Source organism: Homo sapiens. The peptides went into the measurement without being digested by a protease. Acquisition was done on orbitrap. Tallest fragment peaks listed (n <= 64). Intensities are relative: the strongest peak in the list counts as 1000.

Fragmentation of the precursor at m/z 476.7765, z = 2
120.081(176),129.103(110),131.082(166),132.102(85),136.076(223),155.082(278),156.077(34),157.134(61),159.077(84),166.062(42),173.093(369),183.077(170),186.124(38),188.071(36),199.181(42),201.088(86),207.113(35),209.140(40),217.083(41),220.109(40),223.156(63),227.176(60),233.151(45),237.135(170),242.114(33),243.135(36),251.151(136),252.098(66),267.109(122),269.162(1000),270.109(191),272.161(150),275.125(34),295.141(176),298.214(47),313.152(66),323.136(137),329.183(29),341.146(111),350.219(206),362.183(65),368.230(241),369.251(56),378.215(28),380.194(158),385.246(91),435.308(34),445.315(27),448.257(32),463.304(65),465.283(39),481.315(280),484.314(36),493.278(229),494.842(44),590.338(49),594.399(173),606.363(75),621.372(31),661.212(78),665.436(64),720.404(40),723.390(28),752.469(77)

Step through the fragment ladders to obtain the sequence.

Neutral mass 951.538 Da (precursor m/z 476.7765, 2+).

Take water plus a proton (19.018) as the start and read the y series from the C-terminus:
y1 132.102: +113.084 = L/I
y2 269.162: +137.060 = H
y3 368.230: +99.068 = V
y4 481.315: +113.085 = L/I
y5 594.399: +113.084 = L/I
y6 665.436: +71.037 = A
y7 752.469: +87.033 = S
MH+ exceeds the last y ion by 200.08, corresponding to maybe A + E, or C + P; order not shown

Partial sequence: (200.08 Da)SALLVHL. L is written for L/I.

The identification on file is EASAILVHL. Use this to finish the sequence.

200.08: EA, 200.080 by calculation
The whole peptide comes to 951.539 Da, against 951.538 measured.

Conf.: secure
Assigned peaks:
m/z 269.162: y2
m/z 173.093: a2
m/z 481.315: y4
m/z 368.230: y3
m/z 350.219: y3-H2O
m/z 270.109: b3-H2O
m/z 594.399: y5
m/z 237.135: internal VH
m/z 183.077: b2-H2O
m/z 131.082: internal AS-CO
m/z 272.161: internal SAI
m/z 251.151: y2-H2O
m/z 341.146: b4-H2O
m/z 385.246: internal SAIL
m/z 201.088: b2
m/z 132.102: y1
m/z 159.077: internal AS
m/z 752.469: y7
m/z 463.304: y4-H2O
m/z 665.436: y6
m/z 227.176: internal IL
m/z 298.214: internal AIL
m/z 199.181: internal IL-CO
m/z 209.140: internal VH-CO